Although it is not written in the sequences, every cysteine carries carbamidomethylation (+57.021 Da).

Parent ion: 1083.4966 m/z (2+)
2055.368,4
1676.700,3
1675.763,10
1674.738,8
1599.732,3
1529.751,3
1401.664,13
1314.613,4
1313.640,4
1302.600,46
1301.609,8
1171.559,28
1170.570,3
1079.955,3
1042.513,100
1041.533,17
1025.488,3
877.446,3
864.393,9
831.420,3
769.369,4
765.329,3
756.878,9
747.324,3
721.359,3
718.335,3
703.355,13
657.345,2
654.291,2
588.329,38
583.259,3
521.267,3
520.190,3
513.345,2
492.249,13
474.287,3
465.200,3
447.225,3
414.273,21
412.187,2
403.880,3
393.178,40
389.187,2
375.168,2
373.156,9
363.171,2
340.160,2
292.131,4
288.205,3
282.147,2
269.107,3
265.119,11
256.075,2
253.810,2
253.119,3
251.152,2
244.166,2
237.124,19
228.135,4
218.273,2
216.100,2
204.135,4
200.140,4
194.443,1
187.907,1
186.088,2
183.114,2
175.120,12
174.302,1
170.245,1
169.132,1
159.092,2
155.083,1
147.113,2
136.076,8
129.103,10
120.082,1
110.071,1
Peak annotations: y1+ +R at 175.120; y2+ +L at 288.205; y3+ +W at 474.287; y4+ +N at 588.329; y8+ at 1041.533; y8++ at 521.267; y9+ +E at 1170.570; y10+ +M at 1301.609; y13+ +CNV at 1674.738; b2+ +TY at 265.119; b3+ +Q at 393.178; b4+ +V at 492.249; b3-H2O+ at 375.168; a2+ at 237.124; PNQ internal at 340.160; immonium Y at 136.076; immonium W at 159.092
Likeliest peptide: TYQVCNVMEPNQNNWLR
Confidence: 99%
Alternatives: none close
Modified residues: only the fixed ones | Monoisotopic mass: 2164.9782 Da | Mass error: +0.2 ppm | Protein match: Ephrin type-A receptor 6 (EPHA6, Q9UF33) | Protein's organism: Homo sapiens | Measured neutral mass: 2164.979 Da | Residues whose order the peaks leave open: T1-Y2, C5-V7, P10-N13

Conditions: Source organism: Homo sapiens. Fragmentation: HCD.